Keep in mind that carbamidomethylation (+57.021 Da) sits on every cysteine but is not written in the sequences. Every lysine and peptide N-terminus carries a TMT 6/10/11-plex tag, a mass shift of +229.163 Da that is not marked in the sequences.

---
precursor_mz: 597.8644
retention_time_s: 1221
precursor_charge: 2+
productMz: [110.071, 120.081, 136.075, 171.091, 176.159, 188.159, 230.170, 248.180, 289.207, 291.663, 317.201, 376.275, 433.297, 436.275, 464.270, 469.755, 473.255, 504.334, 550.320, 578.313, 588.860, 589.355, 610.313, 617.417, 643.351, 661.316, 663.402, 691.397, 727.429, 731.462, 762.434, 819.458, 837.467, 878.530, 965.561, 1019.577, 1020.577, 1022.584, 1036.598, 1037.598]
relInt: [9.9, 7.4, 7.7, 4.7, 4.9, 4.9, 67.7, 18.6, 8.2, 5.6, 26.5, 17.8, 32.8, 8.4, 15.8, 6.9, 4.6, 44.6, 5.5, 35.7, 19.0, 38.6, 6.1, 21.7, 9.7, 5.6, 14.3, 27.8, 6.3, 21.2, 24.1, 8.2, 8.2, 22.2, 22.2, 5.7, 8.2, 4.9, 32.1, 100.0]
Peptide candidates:
  SFNLAGK (very strong, 99%)
PTMs: only the fixed ones
Molecular formula: C49[13C]8H93N11[15N]2O14
Calculated mass: 1193.7174 Da
Mass error: -2.6 ppm
Matched intensity: 63%
Cleavages seen: 6 of 6
Organism: Chaetomium thermophilum
Order not shown by the fragments: none
Peak identities: {"120.081": "imm(F)", "230.170": "cleaved tag", "289.207": "a(1)", "317.201": "b(1)", "376.275": "y(1)", "433.297": "y(2)", "436.275": "a(2)", "464.270": "b(2)", "504.334": "y(3)", "550.320": "a(3)", "578.313": "b(3)", "588.860": "prec-H2O++", "589.355": "prec-NH3++", "617.417": "y(4)", "663.402": "a(4)", "691.397": "b(4)", "731.462": "y(5)", "762.434": "b(5)", "819.458": "b(6)", "878.530": "y(6)"}

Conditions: Species: Thermochaetoides thermophila. Sample conditions: strain: CGMCC 3.17990; material: mycelium; medium: CCM medium; time: 3 days growth; temperature: 30, 50 and 55 °C mixed in one TMT set; fraction: 6. The digesting enzyme was trypsin. Note that the data were acquired on Q Exactive Plus with HCD fragmentation.